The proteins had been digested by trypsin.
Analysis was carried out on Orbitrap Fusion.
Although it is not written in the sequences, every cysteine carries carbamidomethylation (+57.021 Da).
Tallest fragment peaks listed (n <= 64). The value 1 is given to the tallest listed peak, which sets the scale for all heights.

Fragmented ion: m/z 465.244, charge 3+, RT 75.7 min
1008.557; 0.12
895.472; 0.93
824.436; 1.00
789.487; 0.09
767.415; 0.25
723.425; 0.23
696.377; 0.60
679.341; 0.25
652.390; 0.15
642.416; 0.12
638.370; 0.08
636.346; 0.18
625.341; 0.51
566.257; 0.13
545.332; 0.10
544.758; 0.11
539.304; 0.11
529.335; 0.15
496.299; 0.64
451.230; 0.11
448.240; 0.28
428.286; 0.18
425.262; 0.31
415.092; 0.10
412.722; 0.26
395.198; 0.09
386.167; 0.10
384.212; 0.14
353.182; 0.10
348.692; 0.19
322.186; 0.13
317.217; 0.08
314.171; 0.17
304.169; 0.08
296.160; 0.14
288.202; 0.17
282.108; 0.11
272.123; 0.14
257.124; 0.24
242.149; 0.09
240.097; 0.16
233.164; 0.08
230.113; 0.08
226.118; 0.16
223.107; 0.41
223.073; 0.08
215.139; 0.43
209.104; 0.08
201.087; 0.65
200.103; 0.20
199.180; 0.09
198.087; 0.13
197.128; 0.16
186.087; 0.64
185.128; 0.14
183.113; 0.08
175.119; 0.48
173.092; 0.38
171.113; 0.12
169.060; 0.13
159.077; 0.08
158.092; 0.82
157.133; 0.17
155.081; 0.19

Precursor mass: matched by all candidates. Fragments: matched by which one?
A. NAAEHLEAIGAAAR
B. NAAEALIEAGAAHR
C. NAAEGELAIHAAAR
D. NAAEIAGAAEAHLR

Option D. Matched b and y ions: 5 for A, 7 for B, 6 for C and 17 for D.

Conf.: 0.99
Matched peaks:
175.119 → y_1 +R
288.202 → y_2 +L
425.262 → y_3 +H
496.299 → y_4 +A
625.341 → y_5 +E
696.377 → y_6 +A
348.692 → y_6 2+
767.415 → y_7 +A
384.212 → y_7 2+
824.436 → y_8 +G
412.722 → y_8 2+
895.472 → y_9 +A
448.240 → y_9 2+
1008.557 → y_10 +I
186.087 → b_2 +NA
257.124 → b_3 +A
386.167 → b_4 +E
304.169 → y_5-H2O 2+
169.060 → b_2-NH3
240.097 → b_3-NH3
544.758 → b_12-H2O 2+
158.092 → a_2
157.133 → int IA-CO
173.092 → int AE-CO
185.128 → int IA
200.103 → int AGA
201.087 → int AE
209.104 → int AH
242.149 → int IAG
272.123 → int AAE
296.160 → int AEI-H2O
314.171 → int AEI
322.186 → int AHL
451.230 → int EAHL